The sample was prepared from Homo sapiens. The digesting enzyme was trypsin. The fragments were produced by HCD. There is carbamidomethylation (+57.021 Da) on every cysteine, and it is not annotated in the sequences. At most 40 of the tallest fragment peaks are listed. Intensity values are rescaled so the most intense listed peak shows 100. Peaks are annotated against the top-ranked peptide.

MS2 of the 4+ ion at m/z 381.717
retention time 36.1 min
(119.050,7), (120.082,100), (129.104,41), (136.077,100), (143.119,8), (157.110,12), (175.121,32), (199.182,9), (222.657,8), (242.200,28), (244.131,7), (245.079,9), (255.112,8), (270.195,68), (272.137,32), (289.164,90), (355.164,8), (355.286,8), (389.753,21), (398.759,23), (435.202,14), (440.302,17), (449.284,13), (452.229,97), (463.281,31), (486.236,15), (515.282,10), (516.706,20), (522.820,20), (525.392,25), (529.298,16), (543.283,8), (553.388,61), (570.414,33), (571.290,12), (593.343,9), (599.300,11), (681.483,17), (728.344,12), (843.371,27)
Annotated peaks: 175.121 -> y(1) +R, 289.164 -> y(2) +N, 452.229 -> y(3) +Y, 599.300 -> y(4) +F, 728.344 -> y(5) +E, 843.371 -> y(6) +D, 486.236 -> y(7)^2 +K, 571.290 -> y(9)^2 +GL, 270.195 -> b(2) +RI, 440.302 -> b(4) +IG, 553.388 -> b(5) +L, 681.483 -> b(6) +K, 398.759 -> b(7)^2 +D, 463.281 -> b(8)^2 +E, 157.110 -> y(1)-18, 272.137 -> y(2)-17, 435.202 -> y(3)-17, 389.753 -> b(7)-18^2, 242.200 -> a(2), 355.286 -> a(3), 525.392 -> a(5), 244.131 -> internal-KD, 245.079 -> internal-DE, 120.082 -> immonium F, 136.077 -> immonium Y
Rank 1: RIIGLKDEFYNR
Assignment confidence: almost certain
Mods: none
Chemical formula: C69H110N20O19
Calculated mass: 1522.8256 Da
Explained intensity: 80%
Source protein: Serine/threonine-protein phosphatase 4 regulatory subunit 3B (PPP4R3B, Q5MIZ7)
Location: 596-607
Species: Homo sapiens
Neutral mass: 1522.839 Da
Order not shown by the fragments: R1-I2